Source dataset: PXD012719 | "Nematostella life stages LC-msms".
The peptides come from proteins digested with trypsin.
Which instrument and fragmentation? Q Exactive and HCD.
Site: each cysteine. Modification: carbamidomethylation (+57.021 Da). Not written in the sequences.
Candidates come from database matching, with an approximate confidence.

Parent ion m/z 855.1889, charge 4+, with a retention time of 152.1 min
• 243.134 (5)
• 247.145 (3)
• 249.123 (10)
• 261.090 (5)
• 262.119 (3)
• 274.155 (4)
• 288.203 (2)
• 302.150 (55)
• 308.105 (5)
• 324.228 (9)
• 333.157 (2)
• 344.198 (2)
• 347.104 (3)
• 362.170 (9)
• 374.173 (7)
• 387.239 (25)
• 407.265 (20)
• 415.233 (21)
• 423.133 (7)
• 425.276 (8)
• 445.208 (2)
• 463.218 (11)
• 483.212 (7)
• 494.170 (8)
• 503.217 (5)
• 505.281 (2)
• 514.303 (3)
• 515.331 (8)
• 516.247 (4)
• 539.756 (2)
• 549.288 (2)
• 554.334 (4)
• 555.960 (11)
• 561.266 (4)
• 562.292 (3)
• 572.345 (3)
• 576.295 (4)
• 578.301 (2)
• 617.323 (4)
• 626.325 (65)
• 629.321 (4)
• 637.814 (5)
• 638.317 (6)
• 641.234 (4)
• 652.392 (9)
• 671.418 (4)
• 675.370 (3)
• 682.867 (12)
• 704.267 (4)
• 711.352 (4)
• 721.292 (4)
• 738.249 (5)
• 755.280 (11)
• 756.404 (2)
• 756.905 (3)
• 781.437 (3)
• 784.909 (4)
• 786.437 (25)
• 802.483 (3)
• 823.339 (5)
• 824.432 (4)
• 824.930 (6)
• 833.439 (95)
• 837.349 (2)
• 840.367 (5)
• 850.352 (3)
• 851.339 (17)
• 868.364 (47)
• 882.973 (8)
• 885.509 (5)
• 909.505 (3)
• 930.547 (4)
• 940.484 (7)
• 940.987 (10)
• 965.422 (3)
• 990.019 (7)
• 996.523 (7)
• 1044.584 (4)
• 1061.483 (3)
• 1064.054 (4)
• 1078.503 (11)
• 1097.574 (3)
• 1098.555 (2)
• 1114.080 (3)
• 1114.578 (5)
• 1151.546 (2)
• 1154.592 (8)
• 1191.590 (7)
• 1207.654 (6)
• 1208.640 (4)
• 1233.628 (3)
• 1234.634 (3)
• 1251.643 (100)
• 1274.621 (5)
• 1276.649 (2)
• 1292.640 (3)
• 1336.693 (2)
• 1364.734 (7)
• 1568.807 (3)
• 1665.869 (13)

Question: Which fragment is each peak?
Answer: 288.203 = y2+ +IR | 515.331 = y5+ +GGI | 652.392 = y6+ +H | 781.437 = y7+ +E | 996.523 = y9+ +SQ | 1097.574 = y10+ +T | 549.288 = y10++ | 1154.592 = y11+ +G | 1251.643 = y12+ +P | 626.325 = y12++ | 1364.734 = y13+ +L | 682.867 = y13++ | 756.404 = y14++ +F | 1568.807 = y15+ +G | 784.909 = y15++ | 1665.869 = y16+ +P | 833.439 = y16++ | 555.960 = y16+++ | 882.973 = y17++ +V | 940.484 = y18++ +D | 990.019 = y19++ +V | 1114.080 = y21++ +TF | 308.105 = b2+ +FC | 423.133 = b3+ +D | 494.170 = b4+ +A | 641.234 = b5+ +F | 755.280 = b6+ +N | 868.364 = b7+ +I | 965.422 = b8+ +P | 1078.503 = b9+ +I | 1191.590 = b10+ +I | 1292.640 = b11+ +T | 1233.628 = y12-H2O+ | 1234.634 = y12-NH3+ | 617.323 = y12-H2O++ | 824.432 = y16-H2O++ | 824.930 = y16-NH3++ | 738.249 = b6-NH3+ | 850.352 = b7-H2O+ | 851.339 = b7-NH3+ | 1061.483 = b9-NH3+ | 1274.621 = b11-H2O+ | 840.367 = a7+ | 247.145 = internal FV | 249.123 = internal TF | 262.119 = internal FN | 302.150 = internal PGF | 324.228 = internal IPI | 333.157 = internal AFN | 347.104 = internal CDA | 362.170 = internal FVD | 415.233 = internal PGFL | 425.276 = internal PIIT | 463.218 = internal TFVD | 572.345 = internal PIITF | 756.905 = y14++ isotope | 940.987 = y18++ isotope | 1114.578 = y21++ isotope

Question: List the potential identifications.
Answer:
  FCDAFNIPIITFVDVPGFLPGTSQEHGGIIR, probability 0.99

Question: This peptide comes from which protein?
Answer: Propionyl-CoA carboxylase beta chain, mitochondrial (NEMVEDRAFT_v1g188859, A7SED5), residues 388 to 418.

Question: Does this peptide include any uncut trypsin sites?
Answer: It has none.